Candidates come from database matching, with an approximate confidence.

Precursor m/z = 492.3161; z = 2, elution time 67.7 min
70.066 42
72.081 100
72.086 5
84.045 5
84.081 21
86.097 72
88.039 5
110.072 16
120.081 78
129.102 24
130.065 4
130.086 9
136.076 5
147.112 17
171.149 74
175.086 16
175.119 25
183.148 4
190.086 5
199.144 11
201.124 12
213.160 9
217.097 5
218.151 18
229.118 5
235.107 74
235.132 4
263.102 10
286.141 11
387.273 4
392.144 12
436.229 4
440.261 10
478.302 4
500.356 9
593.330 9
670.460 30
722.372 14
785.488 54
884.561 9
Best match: VVDGLLVLR, 0.99
Modified residues: none | Calculated mass: 982.6175 Da | Precursor mass error: +0.1 ppm | Cleavages seen: 6 of 8 | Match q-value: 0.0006 | Protein's organism: Dreissena polymorpha | Precursor neutral mass: 982.618 Da
Marked peaks:
V immonium 72.081
L/I immonium 86.097
D immonium 88.039
a2 171.149
y1 175.119
b2 199.144
int. LV 213.160
int. DGL 286.141
y3 387.273
y4 500.356
y6 670.460
y7 785.488
y8 884.561
Apparently also in the isolation window: DFEDFIAK (2+), giving y1 147.112, y2 218.151, b2 263.102, b3 392.144, y4 478.302, y5 593.330, y6 722.372

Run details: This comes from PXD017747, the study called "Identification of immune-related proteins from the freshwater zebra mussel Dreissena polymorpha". The biological material was derived from Dreissena polymorpha. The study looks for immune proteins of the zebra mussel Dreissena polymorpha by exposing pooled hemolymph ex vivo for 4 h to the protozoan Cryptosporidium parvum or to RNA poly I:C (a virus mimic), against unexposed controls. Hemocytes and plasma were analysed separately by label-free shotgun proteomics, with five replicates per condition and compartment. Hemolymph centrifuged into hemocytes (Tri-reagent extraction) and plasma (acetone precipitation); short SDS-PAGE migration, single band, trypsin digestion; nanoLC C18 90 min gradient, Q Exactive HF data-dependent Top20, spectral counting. Digestion of the proteins employed trypsin. Recorded on Q Exactive HF.